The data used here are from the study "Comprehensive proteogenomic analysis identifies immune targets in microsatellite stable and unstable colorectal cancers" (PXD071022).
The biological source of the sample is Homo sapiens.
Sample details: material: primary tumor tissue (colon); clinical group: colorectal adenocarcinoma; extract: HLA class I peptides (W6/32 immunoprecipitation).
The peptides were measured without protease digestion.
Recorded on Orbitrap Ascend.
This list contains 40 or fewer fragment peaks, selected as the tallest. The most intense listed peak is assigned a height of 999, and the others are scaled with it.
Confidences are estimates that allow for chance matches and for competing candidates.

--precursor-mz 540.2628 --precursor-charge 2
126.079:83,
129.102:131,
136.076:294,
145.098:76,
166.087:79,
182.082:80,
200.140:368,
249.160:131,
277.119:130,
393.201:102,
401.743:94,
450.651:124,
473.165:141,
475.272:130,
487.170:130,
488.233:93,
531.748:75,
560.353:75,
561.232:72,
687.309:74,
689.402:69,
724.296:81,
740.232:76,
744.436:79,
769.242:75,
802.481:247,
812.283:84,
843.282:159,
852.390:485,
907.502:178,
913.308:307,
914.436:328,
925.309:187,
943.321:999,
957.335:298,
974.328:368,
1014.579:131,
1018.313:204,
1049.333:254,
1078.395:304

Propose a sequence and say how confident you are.
#1 NIKYHEEF (confidence 99%)

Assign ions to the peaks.
166.087 y1; 561.232 y4; 724.296 y5; 852.390 y6; 393.201 b6++; 914.436 b7; 277.119 y2-H2O; 200.140 a2; 531.748 precursor-NH3++; 136.076 imm. Y

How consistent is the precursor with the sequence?
By calculation the m/z is 540.2615, which means an error of +2.5 ppm.

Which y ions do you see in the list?
y1, y4, y5 and y6.